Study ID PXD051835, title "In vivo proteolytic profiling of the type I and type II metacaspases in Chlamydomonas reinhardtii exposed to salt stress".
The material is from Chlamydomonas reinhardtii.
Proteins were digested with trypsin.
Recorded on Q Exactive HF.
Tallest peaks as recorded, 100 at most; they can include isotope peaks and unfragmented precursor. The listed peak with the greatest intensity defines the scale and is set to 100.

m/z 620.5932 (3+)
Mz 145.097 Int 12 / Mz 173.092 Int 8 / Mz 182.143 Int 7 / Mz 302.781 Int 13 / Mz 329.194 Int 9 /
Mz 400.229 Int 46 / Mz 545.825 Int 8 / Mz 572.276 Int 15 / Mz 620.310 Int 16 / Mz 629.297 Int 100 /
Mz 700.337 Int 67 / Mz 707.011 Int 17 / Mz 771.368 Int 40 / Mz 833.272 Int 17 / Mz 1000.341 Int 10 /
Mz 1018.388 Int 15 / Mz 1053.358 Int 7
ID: ATADDDEDAGGAAAGGDAGPR (probable, 90%)
Modified residues: none
Chemical formula: C71H110N24O35
Calculated monoisotopic mass: 1858.7565 Da
Matched intensity: 80%
Cleavages seen: 8 of 20
Measured neutral mass: 1858.758 Da
Ion assignments:
a2 145.097
b2 173.092
y3 329.194
y4 400.229
y6 572.276
y7 629.297
y8 700.337
y9 771.368
b8 833.272
b11-H2O 1000.341